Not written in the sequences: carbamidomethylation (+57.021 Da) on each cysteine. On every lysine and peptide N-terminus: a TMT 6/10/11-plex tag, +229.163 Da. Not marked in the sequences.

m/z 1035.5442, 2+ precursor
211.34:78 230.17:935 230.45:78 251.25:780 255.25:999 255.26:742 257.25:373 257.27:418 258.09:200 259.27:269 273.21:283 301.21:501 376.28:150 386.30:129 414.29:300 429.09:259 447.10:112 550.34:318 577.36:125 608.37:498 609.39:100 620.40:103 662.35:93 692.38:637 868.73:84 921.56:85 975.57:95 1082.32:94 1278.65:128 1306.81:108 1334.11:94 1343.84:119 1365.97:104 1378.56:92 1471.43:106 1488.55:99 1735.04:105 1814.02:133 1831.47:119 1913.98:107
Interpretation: AIYDTPCILEDSSK
Estimated confidence: 90%
Calculated mass: 2069.0757 Da | Precursor error: -0.9 ppm | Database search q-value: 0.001 | Stretches of unproven order: T5-D11
Peak labels:
211.34 78 ?
230.17 935 cleaved tag
230.45 78 ?
251.25 780 ?
255.25 999 ?
255.26 742 ?
257.25 373 ?
257.27 418 ?
258.09 200 ?
259.27 269 ?
273.21 283 a1+
301.21 501 b1+
376.28 150 y1+
386.30 129 a2+
414.29 300 b2+
429.09 259 ?
447.10 112 ?
550.34 318 y3+
577.36 125 b3+
608.37 498 ?
609.39 100 ?
620.40 103 ?
662.35 93 ?
692.38 637 b4+
868.73 84 ?
921.56 85 ?
975.57 95 ?
1082.32 94 ?
1278.65 128 ?
1306.81 108 ?
1334.11 94 ?
1343.84 119 ?
1365.97 104 ?
1378.56 92 ?
1471.43 106 ?
1488.55 99 ?
1735.04 105 ?
1814.02 133 ?
1831.47 119 ?
1913.98 107 ?

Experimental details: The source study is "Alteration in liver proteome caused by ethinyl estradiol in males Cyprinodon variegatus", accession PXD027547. The sample was obtained from Cyprinodon variegatus. Peptides were produced with trypsin as the protease. Acquired on LTQ Orbitrap Elite.